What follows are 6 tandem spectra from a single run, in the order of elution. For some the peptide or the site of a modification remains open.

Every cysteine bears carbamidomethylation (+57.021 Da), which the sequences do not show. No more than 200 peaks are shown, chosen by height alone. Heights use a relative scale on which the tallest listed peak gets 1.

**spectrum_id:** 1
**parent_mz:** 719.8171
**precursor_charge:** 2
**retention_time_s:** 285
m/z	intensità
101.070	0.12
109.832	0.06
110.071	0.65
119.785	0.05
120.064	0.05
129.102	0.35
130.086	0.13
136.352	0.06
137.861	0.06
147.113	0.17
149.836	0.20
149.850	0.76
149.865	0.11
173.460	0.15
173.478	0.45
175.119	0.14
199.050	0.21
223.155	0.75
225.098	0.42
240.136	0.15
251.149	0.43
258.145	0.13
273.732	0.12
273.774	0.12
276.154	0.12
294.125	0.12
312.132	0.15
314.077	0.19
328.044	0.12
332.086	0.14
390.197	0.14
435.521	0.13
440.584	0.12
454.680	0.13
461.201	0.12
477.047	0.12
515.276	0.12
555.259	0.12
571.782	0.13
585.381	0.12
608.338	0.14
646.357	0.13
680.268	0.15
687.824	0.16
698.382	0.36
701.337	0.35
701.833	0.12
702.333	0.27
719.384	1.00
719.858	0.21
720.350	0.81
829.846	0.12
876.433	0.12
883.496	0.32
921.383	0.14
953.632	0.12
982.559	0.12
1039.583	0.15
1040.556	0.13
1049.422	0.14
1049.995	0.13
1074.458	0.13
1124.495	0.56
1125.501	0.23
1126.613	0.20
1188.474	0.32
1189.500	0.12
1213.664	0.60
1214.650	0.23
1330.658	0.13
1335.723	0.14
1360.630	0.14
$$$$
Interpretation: HIDSASM[+15.9949]YQNEK [fairly high]
What each peak is: Q immonium at 101.070; H immonium at 110.071; y_1-H2O at 129.102; y_1-NH3 at 130.086; y_1 at 147.113; a_2 at 223.155; b_2 at 251.149; y_2-H2O at 258.145; y_2 at 276.154; y_3 at 390.197; b_8 at 921.383; b_9 at 1049.422; y_10 at 1188.474

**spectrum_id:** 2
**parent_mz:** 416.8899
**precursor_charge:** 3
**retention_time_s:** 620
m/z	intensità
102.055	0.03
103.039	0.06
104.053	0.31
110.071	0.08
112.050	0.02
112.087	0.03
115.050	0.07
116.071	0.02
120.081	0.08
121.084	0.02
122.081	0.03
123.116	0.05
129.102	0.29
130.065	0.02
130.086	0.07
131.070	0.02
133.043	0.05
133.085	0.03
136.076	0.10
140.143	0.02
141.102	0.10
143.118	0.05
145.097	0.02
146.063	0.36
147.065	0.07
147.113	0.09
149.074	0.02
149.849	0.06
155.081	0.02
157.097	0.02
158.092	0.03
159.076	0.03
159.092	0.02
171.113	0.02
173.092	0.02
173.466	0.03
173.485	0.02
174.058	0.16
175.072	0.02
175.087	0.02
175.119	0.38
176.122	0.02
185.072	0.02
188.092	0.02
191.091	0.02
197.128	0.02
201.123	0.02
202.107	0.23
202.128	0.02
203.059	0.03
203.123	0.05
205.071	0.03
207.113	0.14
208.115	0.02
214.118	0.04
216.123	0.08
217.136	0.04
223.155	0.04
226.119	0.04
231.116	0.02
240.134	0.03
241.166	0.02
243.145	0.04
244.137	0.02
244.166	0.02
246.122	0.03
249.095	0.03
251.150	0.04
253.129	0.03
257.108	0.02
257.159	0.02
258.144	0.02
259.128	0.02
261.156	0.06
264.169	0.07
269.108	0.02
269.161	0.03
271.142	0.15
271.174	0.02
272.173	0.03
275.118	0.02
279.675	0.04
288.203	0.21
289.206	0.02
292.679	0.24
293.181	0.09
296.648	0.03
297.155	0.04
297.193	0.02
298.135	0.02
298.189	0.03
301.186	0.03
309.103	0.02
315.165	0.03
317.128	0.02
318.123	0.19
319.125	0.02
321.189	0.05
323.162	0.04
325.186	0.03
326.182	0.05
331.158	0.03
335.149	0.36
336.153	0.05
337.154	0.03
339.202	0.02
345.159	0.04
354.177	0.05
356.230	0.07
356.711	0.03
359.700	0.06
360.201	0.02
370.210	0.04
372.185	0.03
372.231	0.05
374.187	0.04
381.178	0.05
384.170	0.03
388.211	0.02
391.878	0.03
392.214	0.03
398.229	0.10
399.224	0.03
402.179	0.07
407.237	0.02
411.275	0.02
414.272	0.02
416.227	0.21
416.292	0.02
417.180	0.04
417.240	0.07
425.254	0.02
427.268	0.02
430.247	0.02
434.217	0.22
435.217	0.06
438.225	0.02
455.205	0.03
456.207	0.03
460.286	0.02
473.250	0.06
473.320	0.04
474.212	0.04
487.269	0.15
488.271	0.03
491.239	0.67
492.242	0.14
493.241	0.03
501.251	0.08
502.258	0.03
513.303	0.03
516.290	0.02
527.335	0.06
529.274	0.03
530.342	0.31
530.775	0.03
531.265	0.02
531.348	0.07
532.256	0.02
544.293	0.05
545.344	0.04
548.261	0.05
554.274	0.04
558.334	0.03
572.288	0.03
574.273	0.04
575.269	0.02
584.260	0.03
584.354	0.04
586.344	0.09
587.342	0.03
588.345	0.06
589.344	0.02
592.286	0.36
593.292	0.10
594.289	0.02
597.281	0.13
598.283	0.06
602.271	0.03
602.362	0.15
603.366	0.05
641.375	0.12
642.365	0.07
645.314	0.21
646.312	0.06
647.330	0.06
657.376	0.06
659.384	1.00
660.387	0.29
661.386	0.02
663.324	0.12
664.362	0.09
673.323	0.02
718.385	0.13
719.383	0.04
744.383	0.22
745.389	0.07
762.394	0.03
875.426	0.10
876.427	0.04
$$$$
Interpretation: IK[+114.0429]MVATGVCR [high]
What each peak is: M immonium at 104.053; R-NH3 immonium at 112.087; C(cam) immonium at 133.043; y_1-NH3 at 158.092; y_1 at 175.119; y_1 isotope at 176.122; internal TGV-H2O at 240.134; b_3++ at 244.137; y_4++ at 246.122; internal TGV at 258.144; y_5++ at 296.648; internal GVC at 317.128; y_2-NH3 at 318.123; y_2-NH3 isotope at 319.125; y_6-H2O++ at 323.162; y_2 at 335.149; y_2 isotope at 336.153; b_2-NH3 at 339.202; b_2 at 356.230; b_7-H2O++ at 399.224; y_3 at 434.217; y_3 isotope at 435.217; internal K[+114.0429]MV at 473.250; y_4-NH3 at 474.212; b_3 at 487.269; b_3 isotope at 488.271; y_4 at 491.239; y_4 isotope at 492.242; y_4 2nd isotope at 493.241; internal K[+114.0429]MVA at 544.293; y_5-H2O at 574.273; b_4 at 586.344; b_4 isotope at 587.342; y_5 at 592.286; y_5 isotope at 593.292; y_5 2nd isotope at 594.289; y_6-H2O at 645.314; y_6-H2O isotope at 646.312; b_5 at 657.376; y_6 at 663.324; y_7-H2O at 744.383; y_7-H2O isotope at 745.389; y_7 at 762.394; y_8-H2O at 875.426; y_8-H2O isotope at 876.427

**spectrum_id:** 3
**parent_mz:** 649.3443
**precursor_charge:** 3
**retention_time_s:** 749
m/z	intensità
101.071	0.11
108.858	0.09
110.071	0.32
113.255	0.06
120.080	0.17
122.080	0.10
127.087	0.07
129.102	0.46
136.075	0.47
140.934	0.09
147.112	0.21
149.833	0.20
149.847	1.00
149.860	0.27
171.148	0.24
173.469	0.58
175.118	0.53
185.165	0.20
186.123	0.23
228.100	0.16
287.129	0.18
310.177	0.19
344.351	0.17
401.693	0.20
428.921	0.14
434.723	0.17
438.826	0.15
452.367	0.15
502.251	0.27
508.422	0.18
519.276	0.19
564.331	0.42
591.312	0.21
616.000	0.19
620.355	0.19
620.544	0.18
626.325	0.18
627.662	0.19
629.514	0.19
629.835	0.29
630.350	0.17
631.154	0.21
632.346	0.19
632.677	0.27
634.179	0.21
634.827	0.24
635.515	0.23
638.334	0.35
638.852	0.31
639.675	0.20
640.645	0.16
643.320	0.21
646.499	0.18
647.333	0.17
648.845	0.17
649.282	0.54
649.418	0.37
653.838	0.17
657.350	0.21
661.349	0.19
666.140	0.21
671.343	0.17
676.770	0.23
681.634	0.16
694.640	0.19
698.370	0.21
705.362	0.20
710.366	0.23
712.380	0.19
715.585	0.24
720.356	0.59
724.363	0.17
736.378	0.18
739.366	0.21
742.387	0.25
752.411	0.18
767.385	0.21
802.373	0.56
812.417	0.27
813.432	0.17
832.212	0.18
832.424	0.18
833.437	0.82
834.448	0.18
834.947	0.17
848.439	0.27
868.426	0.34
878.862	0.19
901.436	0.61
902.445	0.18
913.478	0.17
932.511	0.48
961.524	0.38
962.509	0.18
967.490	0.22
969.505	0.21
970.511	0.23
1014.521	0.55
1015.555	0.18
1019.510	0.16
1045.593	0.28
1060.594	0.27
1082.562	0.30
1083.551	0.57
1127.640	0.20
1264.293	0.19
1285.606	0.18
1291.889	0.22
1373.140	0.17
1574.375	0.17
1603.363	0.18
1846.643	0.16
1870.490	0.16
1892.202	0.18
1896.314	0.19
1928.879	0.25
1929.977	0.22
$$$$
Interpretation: KQSQSQDVLVLEDSK[+114.0429]K [medium] / KQSQSQDVLVLEDSKK[+114.0429] [very low]
What each peak is under the best match: Q immonium at 101.071; b_2-H2O++ at 120.080; y_1-H2O at 129.102; y_1 at 147.112; b_7++ at 401.693; y_9-NH3++ at 564.331; y_4 at 591.312; y_10++ at 630.350; y_5 at 720.356; b_7 at 802.373; y_6 at 833.437; y_6 isotope at 834.448; b_8 at 901.436; b_8 isotope at 902.445; y_7 at 932.511; b_9 at 1014.521; y_8 at 1045.593; y_9-NH3 at 1127.640

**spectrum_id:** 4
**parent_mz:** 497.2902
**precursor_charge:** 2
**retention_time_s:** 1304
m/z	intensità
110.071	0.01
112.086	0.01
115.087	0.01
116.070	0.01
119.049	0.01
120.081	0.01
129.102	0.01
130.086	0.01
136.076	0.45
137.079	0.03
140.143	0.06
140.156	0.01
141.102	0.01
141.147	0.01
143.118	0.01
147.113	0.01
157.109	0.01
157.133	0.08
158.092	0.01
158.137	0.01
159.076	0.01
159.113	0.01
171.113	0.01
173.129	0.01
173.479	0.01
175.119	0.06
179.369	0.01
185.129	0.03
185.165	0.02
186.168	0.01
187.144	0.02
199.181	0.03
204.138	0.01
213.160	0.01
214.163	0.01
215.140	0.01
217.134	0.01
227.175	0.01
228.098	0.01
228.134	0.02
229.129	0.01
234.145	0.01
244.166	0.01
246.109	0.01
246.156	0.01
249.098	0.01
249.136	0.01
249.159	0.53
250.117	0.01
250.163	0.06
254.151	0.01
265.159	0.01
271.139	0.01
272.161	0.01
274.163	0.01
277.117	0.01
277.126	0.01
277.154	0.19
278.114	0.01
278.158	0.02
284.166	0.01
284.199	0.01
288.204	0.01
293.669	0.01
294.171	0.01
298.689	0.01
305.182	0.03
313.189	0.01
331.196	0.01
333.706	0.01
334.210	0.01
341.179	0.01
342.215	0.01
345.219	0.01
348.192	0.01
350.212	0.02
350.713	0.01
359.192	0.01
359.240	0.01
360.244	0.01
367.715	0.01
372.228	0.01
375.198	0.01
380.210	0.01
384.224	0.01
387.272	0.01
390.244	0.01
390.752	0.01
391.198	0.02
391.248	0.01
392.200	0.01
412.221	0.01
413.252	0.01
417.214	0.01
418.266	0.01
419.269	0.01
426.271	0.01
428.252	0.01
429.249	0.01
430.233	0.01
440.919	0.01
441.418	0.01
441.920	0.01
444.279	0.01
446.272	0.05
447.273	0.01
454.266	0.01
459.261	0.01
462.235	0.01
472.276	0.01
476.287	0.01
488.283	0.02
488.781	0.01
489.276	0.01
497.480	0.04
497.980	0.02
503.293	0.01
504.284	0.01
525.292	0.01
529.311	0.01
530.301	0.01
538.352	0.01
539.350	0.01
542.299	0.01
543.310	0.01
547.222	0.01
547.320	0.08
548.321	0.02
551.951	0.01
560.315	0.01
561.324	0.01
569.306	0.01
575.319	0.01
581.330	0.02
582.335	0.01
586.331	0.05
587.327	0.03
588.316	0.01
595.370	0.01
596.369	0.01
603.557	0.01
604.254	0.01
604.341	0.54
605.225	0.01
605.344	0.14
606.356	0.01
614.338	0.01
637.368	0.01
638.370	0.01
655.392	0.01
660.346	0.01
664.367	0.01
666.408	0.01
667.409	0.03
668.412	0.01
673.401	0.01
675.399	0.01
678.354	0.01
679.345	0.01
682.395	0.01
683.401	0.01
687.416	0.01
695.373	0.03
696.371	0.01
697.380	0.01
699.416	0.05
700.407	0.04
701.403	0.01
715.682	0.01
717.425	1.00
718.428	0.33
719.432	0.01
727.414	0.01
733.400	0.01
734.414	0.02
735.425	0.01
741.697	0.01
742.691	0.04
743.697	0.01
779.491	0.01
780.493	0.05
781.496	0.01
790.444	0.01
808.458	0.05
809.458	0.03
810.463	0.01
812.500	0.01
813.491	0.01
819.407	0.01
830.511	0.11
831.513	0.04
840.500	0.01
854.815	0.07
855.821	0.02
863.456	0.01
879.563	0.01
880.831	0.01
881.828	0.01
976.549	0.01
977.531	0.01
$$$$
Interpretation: YLLGTSLAR [fairly high]
What each peak is: R-NH3 immonium at 112.086; Y immonium at 136.076; Y immonium isotope at 137.079; internal LG-CO at 143.118; y_1-H2O at 157.109; y_1-NH3 at 158.092; internal GT at 159.076; internal LG at 171.113; y_1 at 175.119; internal LL-CO at 199.181; internal LL at 227.175; internal GTS-H2O at 228.098; y_2-NH3 at 229.129; internal GTS at 246.109; y_2 at 246.156; a_2 at 249.159; a_2 isotope at 250.163; internal LGT-H2O at 254.151; y_5-H2O++ at 265.159; internal LGT at 272.161; y_5++ at 274.163; b_2 at 277.154; b_2 isotope at 278.158; internal LLG at 284.199; y_6-H2O++ at 293.669; y_6-H2O++ isotope at 294.171; y_3-NH3 at 342.215; y_7-H2O++ at 350.212; y_7-H2O++ isotope at 350.713; internal LGTS at 359.192; y_3 at 359.240; y_3 isotope at 360.244; b_3-H2O at 372.228; b_4-H2O at 429.249; y_4 at 446.272; y_4 isotope at 447.273; p-H2O++ at 488.283; p-H2O++ isotope at 488.781; y_5-H2O at 529.311; b_5-H2O at 530.301; y_5 at 547.320; y_5 isotope at 548.321; y_6-H2O at 586.331; y_6 at 604.341; y_6 isotope at 605.344; y_7-H2O at 699.416; y_7 at 717.425; y_7 isotope at 718.428; y_7 2nd isotope at 719.432; y_8-H2O at 812.500; y_8 at 830.511; y_8 isotope at 831.513
Apparently also in the isolation window: AILNYIASK [z=2] - y_1 at 147.113; b_2 at 185.129; y_2 at 234.145; y_3 at 305.182; y_4 at 418.266; b_5 at 575.319; y_5 at 581.330; y_6 at 695.373; y_7 at 808.458

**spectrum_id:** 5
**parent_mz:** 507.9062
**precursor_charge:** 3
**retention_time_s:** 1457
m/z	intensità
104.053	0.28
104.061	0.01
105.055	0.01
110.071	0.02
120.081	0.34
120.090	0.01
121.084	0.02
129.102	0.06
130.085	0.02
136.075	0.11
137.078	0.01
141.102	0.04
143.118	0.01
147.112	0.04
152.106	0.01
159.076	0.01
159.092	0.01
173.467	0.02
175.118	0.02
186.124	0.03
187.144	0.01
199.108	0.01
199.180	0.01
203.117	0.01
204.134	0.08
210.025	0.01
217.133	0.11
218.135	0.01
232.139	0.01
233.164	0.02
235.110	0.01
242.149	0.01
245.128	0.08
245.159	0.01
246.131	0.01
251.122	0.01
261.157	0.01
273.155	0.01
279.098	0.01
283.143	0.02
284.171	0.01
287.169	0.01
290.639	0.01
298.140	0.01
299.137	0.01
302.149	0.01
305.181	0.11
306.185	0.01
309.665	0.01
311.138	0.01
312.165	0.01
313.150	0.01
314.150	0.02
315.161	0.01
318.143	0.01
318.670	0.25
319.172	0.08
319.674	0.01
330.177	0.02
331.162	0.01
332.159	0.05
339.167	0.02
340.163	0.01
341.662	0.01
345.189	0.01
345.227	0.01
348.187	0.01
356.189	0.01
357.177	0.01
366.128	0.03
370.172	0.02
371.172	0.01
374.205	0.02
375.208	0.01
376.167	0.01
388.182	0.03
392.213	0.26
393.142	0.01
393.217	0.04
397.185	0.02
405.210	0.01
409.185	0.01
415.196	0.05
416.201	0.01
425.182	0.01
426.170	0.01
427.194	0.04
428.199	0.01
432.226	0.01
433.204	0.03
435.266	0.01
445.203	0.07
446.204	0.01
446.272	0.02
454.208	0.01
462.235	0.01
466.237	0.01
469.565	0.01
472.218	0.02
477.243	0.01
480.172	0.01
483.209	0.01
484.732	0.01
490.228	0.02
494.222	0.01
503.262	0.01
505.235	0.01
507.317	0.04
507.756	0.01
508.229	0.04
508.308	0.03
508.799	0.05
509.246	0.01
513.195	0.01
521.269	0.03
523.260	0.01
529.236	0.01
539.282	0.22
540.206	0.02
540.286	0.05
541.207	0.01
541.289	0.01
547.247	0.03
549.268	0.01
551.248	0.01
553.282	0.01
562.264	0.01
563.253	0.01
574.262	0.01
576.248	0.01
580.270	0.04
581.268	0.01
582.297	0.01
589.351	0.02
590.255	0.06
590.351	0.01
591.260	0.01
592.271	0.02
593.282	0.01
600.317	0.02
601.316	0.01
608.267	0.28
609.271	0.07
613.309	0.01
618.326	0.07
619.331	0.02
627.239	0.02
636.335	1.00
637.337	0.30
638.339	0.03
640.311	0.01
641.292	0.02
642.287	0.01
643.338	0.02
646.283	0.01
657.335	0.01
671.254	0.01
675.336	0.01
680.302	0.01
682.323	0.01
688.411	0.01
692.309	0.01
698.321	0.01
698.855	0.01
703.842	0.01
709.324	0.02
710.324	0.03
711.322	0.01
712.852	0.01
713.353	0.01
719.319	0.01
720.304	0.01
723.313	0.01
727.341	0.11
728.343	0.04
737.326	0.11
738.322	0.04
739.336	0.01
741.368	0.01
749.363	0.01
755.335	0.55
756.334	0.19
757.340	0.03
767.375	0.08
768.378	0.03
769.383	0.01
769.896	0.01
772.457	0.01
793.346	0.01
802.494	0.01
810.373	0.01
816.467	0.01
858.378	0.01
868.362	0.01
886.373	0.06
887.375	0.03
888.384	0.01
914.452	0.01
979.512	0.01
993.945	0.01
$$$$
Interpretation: K[+114.0429]SDYFMPFSTGK [high]
What each peak is: M immonium at 104.053; M immonium isotope at 105.055; F immonium at 120.081; F immonium isotope at 121.084; y_1-H2O at 129.102; y_1-NH3 at 130.085; Y immonium at 136.075; Y immonium isotope at 137.078; y_1 at 147.112; internal TG at 159.076; y_2-H2O at 186.124; y_2 at 204.134; internal PF-CO at 217.133; internal PF-CO isotope at 218.135; internal FS at 235.110; internal PF at 245.128; internal PF isotope at 246.131; internal DY at 279.098; internal YF-CO at 283.143; y_3-H2O at 287.169; y_3 at 305.181; y_3 isotope at 306.185; y_6-H2O++ at 309.665; internal YF at 311.138; b_2-H2O at 312.165; b_2-NH3 at 313.150; internal PFS-H2O at 314.150; y_6++ at 318.670; y_6++ isotope at 319.172; y_6++ 2nd isotope at 319.674; b_2 at 330.177; internal PFS at 332.159; internal SDY at 366.128; y_4-H2O at 374.205; y_4-H2O isotope at 375.208; internal FMP at 376.167; y_4 at 392.213; y_4 isotope at 393.217; b_3-H2O at 427.194; b_3-H2O isotope at 428.199; internal PFST at 433.204; b_3 at 445.203; b_3 isotope at 446.204; b_7-H2O++ at 483.209; internal PFSTG at 490.228; internal SDYF at 513.195; y_5-H2O at 521.269; y_5 at 539.282; y_5 isotope at 540.286; y_5 2nd isotope at 541.289; a_4 at 580.270; a_4 isotope at 581.268; b_4-H2O at 590.255; b_4-H2O isotope at 591.260; b_4 at 608.267; b_4 isotope at 609.271; y_6-H2O at 618.326; y_6-H2O isotope at 619.331; y_6 at 636.335; y_6 isotope at 637.337; y_6 2nd isotope at 638.339; a_5 at 727.341; a_5 isotope at 728.343; b_5-H2O at 737.326; y_7-H2O at 749.363; b_5 at 755.335; b_5 isotope at 756.334; b_5 2nd isotope at 757.340; y_7 at 767.375; y_7 isotope at 768.378; y_7 2nd isotope at 769.383; a_6 at 858.378; b_6-H2O at 868.362; b_6 at 886.373; b_6 isotope at 887.375; b_6 2nd isotope at 888.384

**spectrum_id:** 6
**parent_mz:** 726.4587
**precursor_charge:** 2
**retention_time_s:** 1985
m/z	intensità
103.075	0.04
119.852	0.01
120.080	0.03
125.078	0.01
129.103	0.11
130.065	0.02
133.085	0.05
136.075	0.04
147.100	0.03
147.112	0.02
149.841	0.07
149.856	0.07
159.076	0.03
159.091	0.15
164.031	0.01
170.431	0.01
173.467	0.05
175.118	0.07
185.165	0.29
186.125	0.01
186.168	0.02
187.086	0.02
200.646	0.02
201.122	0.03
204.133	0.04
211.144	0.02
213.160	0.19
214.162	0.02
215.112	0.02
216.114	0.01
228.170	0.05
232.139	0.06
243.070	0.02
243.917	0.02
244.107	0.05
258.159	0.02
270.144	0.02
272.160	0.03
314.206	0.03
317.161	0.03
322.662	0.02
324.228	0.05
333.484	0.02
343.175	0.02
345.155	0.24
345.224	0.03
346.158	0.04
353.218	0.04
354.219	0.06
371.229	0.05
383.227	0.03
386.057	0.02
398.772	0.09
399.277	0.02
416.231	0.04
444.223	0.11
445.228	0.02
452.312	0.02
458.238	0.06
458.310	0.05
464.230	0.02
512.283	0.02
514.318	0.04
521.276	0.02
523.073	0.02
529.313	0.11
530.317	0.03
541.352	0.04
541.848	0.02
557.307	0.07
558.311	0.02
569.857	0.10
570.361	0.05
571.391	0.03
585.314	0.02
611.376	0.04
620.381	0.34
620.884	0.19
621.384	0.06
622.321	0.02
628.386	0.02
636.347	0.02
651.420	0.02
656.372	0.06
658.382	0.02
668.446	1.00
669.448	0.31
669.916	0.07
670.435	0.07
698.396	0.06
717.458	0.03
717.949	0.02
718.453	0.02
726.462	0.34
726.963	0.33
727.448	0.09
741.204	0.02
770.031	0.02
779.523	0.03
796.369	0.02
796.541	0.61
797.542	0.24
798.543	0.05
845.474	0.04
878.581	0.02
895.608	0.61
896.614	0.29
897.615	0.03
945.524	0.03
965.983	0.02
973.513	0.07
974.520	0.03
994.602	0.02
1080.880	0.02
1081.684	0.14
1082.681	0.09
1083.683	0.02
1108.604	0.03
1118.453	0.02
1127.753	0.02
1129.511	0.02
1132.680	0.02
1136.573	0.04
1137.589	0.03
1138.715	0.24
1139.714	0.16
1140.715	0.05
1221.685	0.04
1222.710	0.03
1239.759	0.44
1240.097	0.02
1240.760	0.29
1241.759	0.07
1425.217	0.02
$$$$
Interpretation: LVTGWVKPIIIGR [high]
What each peak is: internal TG at 159.076; W immonium at 159.091; y_1 at 175.118; a_2 at 185.165; a_2 isotope at 186.168; internal VT at 201.122; internal PI at 211.144; b_2 at 213.160; b_2 isotope at 214.162; y_2-NH3 at 215.112; internal GW-CO at 216.114; internal VK at 228.170; y_2 at 232.139; internal GW at 244.107; b_3 at 314.206; internal PII at 324.228; internal GWV at 343.175; internal TGW at 345.155; y_3 at 345.224; internal TGW isotope at 346.158; b_4-H2O at 353.218; b_4 at 371.229; y_7++ at 398.772; y_7++ isotope at 399.277; internal VTGW at 444.223; internal VTGW isotope at 445.228; y_4 at 458.310; a_5 at 529.313; a_5 isotope at 530.317; y_9++ at 541.352; y_9++ isotope at 541.848; b_5 at 557.307; b_5 isotope at 558.311; y_10++ at 569.857; y_10++ isotope at 570.361; y_5 at 571.391; y_11-H2O++ at 611.376; y_11++ at 620.381; y_11++ isotope at 620.884; y_11++ 2nd isotope at 621.384; y_6-NH3 at 651.420; b_6 at 656.372; y_6 at 668.446; y_6 isotope at 669.448; y_12++ at 669.916; p-H2O++ at 717.458; p-NH3++ at 717.949; p-NH3++ isotope at 718.453; p++ at 726.462; p++ isotope at 726.963; y_7-NH3 at 779.523; y_7 at 796.541; y_7 isotope at 797.542; y_7 2nd isotope at 798.543; y_8-NH3 at 878.581; y_8 at 895.608; y_8 isotope at 896.614; y_8 2nd isotope at 897.615; b_9 at 994.602; y_9 at 1081.684; y_9 isotope at 1082.681; y_9 2nd isotope at 1083.683; y_10 at 1138.715; y_10 isotope at 1139.714; y_10 2nd isotope at 1140.715; y_11 at 1239.759; y_11 isotope at 1240.760; y_11 2nd isotope at 1241.759

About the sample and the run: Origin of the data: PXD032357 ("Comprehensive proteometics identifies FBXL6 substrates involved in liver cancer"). Organism of origin: Mus musculus. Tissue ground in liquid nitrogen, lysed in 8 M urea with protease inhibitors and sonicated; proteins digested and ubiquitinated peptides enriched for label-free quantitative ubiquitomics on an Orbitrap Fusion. The sample: material: liver tissue; health: normal tissue. Digestion was done with trypsin. Setup: Orbitrap Fusion, HCD.